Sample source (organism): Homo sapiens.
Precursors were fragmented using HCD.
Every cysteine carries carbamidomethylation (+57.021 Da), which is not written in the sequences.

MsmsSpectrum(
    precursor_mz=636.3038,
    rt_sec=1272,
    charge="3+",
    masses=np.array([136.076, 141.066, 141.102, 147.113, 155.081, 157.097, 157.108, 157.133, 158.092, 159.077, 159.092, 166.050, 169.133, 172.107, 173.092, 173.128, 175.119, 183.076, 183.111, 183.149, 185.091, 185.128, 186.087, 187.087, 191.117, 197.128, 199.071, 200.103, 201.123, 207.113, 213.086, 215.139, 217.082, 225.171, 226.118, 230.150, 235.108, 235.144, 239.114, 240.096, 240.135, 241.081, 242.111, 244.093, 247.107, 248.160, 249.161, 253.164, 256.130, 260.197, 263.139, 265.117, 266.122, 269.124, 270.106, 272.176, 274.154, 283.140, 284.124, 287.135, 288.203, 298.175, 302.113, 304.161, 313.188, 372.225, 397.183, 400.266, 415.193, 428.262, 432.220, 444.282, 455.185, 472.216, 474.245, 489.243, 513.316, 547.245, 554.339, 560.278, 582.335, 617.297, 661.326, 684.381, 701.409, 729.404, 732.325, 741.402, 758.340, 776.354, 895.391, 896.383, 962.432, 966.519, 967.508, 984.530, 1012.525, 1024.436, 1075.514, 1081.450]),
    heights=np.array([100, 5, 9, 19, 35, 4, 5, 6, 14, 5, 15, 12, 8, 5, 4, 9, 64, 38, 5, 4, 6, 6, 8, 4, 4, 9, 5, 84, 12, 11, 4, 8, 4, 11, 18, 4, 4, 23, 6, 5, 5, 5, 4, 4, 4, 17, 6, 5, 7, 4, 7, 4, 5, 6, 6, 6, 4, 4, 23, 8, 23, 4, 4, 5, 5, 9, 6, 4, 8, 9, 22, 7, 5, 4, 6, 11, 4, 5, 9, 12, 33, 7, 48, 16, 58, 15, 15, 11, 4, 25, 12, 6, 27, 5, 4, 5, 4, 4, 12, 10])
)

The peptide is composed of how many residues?
Residues: 17.

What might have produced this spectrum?
RLASPGFPGEYANDQER
Reliability: near certain
Alternative assignments: none

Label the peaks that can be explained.
136.076 imm Y, 157.108 y1-H2O, 158.092 y1-NH3, 175.119 y1, 242.111 int(SPG), 253.164 b2-NH3, 256.130 int(ASP), 284.124 int(PGE), 287.135 y2-NH3, 304.161 y2, 400.266 a4, 415.193 y3-NH3, 428.262 b4, 432.220 y3, 547.245 y4, 554.339 a6, 582.335 b6, 701.409 a7, 729.404 b7, 732.325 y6, 895.391 y7, 984.530 a10, 1012.525 b10, 1024.436 y8, 1081.450 y9

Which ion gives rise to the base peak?
That's imm Y at m/z 136.076, in other words the immonium ion of tyrosine.